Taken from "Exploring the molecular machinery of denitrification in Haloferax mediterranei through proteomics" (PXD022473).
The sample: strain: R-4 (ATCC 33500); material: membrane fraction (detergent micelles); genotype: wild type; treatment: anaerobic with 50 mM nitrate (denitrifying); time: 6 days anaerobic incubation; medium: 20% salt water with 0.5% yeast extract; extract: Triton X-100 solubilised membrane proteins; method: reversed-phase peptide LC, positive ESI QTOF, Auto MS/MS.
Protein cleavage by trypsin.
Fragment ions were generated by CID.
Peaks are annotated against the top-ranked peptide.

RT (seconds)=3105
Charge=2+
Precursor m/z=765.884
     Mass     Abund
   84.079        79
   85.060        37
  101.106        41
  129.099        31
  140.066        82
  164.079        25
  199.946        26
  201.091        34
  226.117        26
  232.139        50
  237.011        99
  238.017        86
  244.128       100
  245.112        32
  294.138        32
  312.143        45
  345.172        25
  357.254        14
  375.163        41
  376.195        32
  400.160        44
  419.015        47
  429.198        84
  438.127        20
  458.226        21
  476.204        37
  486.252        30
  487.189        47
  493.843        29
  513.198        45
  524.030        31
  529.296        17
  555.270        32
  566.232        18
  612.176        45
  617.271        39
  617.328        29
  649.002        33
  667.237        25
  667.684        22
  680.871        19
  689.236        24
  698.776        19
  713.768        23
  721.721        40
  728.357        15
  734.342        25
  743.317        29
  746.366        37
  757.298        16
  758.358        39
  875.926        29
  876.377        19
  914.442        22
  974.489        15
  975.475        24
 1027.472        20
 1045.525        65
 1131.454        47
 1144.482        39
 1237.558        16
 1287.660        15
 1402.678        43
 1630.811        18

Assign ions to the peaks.
101.106 -> a1 | 226.117 -> b2-H2O | 244.128 -> b2 | 345.172 -> a3 | 429.198 -> y7-H2O^2 | 486.252 -> b4 | 617.328 -> y5 | 728.357 -> y6-H2O | 746.366 -> y6 | 914.442 -> b8 | 974.489 -> y8 | 1045.525 -> y9 | 1287.660 -> y11 | 1402.678 -> y12

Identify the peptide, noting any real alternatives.
- KDELAVEELEAER (99%)

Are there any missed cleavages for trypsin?
1 missed: after K1.

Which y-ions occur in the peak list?
y5, y6, y8, y9, y11 and y12.

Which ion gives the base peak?
Peak at m/z 244.128, assigned b2: the first 2 residues (KD), charge 1+.